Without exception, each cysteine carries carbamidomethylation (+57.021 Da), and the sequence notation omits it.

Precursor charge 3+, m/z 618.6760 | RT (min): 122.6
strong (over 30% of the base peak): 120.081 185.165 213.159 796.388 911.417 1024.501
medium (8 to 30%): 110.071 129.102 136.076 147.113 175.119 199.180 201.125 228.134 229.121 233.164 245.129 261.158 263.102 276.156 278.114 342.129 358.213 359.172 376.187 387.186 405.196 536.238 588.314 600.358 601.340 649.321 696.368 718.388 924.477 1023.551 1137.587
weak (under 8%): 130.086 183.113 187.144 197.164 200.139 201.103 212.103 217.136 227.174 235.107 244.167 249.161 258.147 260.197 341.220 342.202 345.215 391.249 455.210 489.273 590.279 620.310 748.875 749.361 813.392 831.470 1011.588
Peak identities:
147.113  y1
718.388  y6
831.470  y7
696.368  b6
924.477  b8
1023.551  b9
129.102  y1-H2O
130.086  y1-NH3
175.119  b3-H2O²⁺
110.071  immonium H
120.081  immonium F
Proposed peptides:
1) RPLEEALDVIVSTFHK: fair, 75%
2) none of these: speculative, 25%

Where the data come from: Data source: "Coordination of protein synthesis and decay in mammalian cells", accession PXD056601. The sample is from Mus musculus. The study asks how changes in global protein synthesis rates alter protein degradation and dilution rates in mammalian cells. It combines live-cell imaging and modelling with label-free proteomics of mouse fibroblasts (NIH/3T3) and mouse embryonic stem cells (CGR8) treated with cycloheximide or DMSO vehicle. The protein sample was treated with trypsin for digestion. The instrument was Orbitrap Exploris 480, and the fragmentation method was HCD.